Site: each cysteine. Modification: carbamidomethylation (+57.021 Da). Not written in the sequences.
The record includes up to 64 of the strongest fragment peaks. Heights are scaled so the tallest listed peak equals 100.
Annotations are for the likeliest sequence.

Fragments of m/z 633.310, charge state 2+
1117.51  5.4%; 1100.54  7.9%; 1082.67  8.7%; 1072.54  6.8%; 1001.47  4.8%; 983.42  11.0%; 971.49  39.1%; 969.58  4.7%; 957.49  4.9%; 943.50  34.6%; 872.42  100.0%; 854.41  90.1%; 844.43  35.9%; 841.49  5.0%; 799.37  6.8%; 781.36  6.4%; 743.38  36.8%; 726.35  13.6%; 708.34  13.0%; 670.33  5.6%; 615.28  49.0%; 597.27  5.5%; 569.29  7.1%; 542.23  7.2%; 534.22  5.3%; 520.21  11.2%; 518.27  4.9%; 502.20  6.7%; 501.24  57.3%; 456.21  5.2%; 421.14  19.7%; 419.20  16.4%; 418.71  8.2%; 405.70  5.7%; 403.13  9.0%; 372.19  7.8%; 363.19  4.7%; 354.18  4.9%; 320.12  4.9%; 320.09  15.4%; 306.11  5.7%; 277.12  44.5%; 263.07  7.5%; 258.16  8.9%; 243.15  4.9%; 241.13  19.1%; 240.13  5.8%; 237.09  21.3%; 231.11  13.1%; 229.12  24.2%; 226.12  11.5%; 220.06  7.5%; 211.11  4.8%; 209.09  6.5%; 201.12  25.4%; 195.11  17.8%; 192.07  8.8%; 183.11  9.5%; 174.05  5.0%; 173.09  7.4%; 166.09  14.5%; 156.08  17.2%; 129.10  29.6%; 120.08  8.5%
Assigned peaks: 120.08 imm F, 166.09 y1, 201.12 EV-CO internal, 211.11 EV-H2O internal, 229.12 EV internal, 241.13 b2-NH3, 243.15 NK internal, 258.16 b2, 277.12 y2-H2O, 363.19 b7-H2O²⁺, 372.19 b7²⁺, 501.24 b5, 597.27 b6-H2O, 615.28 b6, 726.35 b7-NH3, 743.38 b7, 844.43 a8, 854.41 b8-H2O, 872.42 b8, 943.50 a9, 971.49 b9, 1072.54 a10, 1100.54 b10
Ranking:
1. TRAGDNKEVEF - 0.99
PTMs: none; Chemical formula: C53H84N16O20; Share of listed intensity explained: 63%; Bond coverage: 7 of 10; Protein: Probable voltage-dependent anion-selective channel (vdac-1, Q21752); Precursor neutral mass: 1264.605 Da; Termini: one end was not made by the enzyme

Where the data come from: The sample comes from Caenorhabditis elegans. Recorded for this sample: strain: syp-4::ha(ie29); gfp::cosa-1(meIs8); genotype: HA-tagged SYP-4, GFP-tagged COSA-1; material: meiotic nuclei from germline; time: young adult (48 hours after L1); medium: peptone-enriched nematode growth medium with E. coli OP50; treatment: bait: anti-HA antibody (SYP-4::HA); extract: anti-HA immunoprecipitation, in-gel digestion. The digestion used chymotrypsin.